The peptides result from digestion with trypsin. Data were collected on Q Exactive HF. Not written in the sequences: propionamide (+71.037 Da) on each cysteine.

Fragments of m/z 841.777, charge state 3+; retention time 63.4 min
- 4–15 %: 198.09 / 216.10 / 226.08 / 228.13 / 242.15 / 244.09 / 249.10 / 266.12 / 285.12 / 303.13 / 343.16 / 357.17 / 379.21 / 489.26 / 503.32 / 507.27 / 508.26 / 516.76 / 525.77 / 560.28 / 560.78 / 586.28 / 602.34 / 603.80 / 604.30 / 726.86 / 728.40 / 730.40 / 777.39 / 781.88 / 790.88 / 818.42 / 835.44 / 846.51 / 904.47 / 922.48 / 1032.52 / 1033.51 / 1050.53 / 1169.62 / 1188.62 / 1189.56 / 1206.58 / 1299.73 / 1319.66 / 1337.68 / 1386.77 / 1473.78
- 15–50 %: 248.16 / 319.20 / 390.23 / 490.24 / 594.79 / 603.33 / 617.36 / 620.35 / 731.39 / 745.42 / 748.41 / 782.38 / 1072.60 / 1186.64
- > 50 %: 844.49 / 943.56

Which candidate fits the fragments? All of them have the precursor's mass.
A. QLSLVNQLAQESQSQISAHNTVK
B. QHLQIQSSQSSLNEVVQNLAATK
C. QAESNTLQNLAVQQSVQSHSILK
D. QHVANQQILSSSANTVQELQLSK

Which one? B, QHLQIQSSQSSLNEVVQNLAATK. The matched b and y ions number 1 for A, 23 for B, 1 for C and 1 for D.

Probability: 99%
Annotated peaks: 248.16 (y2); 319.20 (y3); 390.23 (y4); 503.32 (y5); 617.36 (y6); 745.42 (y7); 844.49 (y8); 943.56 (y9); 1072.60 (y10); 1186.64 (y11); 1299.73 (y12); 1386.77 (y13); 266.12 (b2); 379.21 (b3); 507.27 (b4); 620.35 (b5); 748.41 (b6); 835.44 (b7); 922.48 (b8); 1050.53 (b9); 525.77 (b9++); 1337.68 (b12); 790.88 (b14++); 728.40 (y7-NH3); 1169.62 (y11-NH3); 249.10 (b2-NH3); 489.26 (b4-H2O); 490.24 (b4-NH3); 602.34 (b5-H2O); 603.33 (b5-NH3); 730.40 (b6-H2O); 731.39 (b6-NH3); 818.42 (b7-NH3); 904.47 (b8-H2O); 1032.52 (b9-H2O); 1033.51 (b9-NH3); 516.76 (b9-H2O++); 560.28 (b10-H2O++); 560.78 (b10-NH3++); 1206.58 (b11-H2O); 603.80 (b11-H2O++); 1319.66 (b12-H2O); 781.88 (b14-H2O++); 782.38 (b14-NH3++); 198.09 (int(QS-H2O)); 216.10 (int(QS)); 226.08 (int(NE-H2O)); 228.13 (int(LN)); 242.15 (int(LQ)); 244.09 (int(NE)); 285.12 (int(QSS-H2O)); 303.13 (int(QSS)); 343.16 (int(NEV)); 357.17 (int(LNE)); 604.30 (b11-H2O++ M+1)